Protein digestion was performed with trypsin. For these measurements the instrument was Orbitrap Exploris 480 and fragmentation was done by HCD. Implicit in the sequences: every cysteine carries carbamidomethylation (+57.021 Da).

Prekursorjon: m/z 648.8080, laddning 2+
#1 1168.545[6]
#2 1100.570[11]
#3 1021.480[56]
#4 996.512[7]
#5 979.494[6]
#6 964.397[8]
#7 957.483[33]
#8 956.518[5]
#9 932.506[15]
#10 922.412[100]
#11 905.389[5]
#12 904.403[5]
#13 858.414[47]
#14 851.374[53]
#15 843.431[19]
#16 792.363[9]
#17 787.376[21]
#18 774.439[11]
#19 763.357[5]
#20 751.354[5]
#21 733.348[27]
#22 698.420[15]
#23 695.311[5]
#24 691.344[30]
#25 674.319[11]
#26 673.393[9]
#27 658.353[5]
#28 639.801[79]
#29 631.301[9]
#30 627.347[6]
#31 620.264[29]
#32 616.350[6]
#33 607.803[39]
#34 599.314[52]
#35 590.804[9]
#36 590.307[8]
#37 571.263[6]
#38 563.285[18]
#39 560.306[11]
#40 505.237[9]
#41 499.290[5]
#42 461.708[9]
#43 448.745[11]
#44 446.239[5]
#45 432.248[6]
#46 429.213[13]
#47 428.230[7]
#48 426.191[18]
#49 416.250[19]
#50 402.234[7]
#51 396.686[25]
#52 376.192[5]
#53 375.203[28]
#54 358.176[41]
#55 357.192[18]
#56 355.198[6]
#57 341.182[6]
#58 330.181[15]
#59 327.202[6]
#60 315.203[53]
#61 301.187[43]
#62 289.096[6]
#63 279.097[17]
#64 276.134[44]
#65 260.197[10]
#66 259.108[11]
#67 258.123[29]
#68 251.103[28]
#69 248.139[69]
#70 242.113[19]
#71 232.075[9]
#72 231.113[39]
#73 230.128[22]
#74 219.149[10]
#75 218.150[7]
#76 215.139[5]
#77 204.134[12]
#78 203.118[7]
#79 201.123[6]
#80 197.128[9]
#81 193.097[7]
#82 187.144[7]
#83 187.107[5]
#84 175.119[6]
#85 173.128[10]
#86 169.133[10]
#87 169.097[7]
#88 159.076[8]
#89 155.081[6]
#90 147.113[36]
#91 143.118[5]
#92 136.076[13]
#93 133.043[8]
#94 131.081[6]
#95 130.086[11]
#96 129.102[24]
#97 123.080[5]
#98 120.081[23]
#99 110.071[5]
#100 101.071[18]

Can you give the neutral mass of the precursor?
Taking the proton mass 1.00728 off the m/z and then multiplying by 2 gives 1295.601 Da.

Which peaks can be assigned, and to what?
922.412 -> y8 | 639.801 -> p-H2O^2 | 248.139 -> a2 | 1021.480 -> y9 | 851.374 -> y7 | 315.203 -> y3 | 858.414 -> y8-CH4SO | 276.134 -> b2 | 358.176 -> b3-NH3 | 147.113 -> y1 | 957.483 -> y9-CH4SO | 691.344 -> y6 | 258.123 -> b2-H2O | 375.203 -> b3 | 129.102 -> y1-H2O | 120.081 -> F immonium | 787.376 -> y7-CH4SO | 416.250 -> y4 | 563.285 -> y5 | 426.191 -> y7^2 | 357.192 -> b3-H2O | 101.071 -> a1 | 429.213 -> b4-NH3 | 259.108 -> b2-NH3 | 130.086 -> y1-NH3 | 674.319 -> y6-NH3 | 232.075 -> internal AC | 461.708 -> y8^2 | 133.043 -> C(cam) immonium | 964.397 -> b8-H2O | 218.150 -> y2 | 428.230 -> b4-H2O | 169.097 -> internal PA | 201.123 -> y2-NH3 | 289.096 -> internal CQ | 1168.545 -> y10 | 627.347 -> y6-CH4SO | 446.239 -> b4 | 904.403 -> y8-H2O | 905.389 -> y8-NH3 | 499.290 -> y5-CH4SO

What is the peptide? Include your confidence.
QFVACQM[+15.9949]TPAK (99%)

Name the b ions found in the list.
b2, b3 and b4.

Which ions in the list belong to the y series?
y1, y2, y3, y4, y5, y6, y7, y8, y9 and y10.

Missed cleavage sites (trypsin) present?
Count: 0.

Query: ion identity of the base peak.
m/z 922.412 is assigned as y8, that is, the last 8 residues (ACQMTPAK), charge 1+.